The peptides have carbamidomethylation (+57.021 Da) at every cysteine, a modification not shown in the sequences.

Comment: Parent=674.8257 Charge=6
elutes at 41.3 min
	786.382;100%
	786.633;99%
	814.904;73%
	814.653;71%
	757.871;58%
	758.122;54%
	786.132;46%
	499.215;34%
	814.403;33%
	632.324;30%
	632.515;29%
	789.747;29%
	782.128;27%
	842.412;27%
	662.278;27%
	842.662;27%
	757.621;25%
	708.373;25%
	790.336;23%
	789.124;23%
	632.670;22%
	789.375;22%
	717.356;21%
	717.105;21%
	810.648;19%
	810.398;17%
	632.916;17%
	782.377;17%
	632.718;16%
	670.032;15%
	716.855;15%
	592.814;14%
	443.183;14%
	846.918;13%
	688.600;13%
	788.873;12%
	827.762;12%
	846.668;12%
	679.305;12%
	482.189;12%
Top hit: NPTDAYQLNYDMHNPFDICAASYRPIYRGKPVEK - 60%
Peak annotations: b5 at 499.215, y20+++ at 789.747, b6 at 662.278, y18+++ at 708.373, b7 at 790.336, y17+++ at 670.032, y21+++ at 827.762, b5-NH3 at 482.189

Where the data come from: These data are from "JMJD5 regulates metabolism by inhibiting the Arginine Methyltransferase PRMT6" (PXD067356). The study's record names Homo sapiens and Mus musculus. Sample conditions: genotype: JMJD5 wild type. Cleavage enzyme: trypsin. The peptide ions were fragmented by HCD; the mass spectrometer was Orbitrap Fusion Lumos.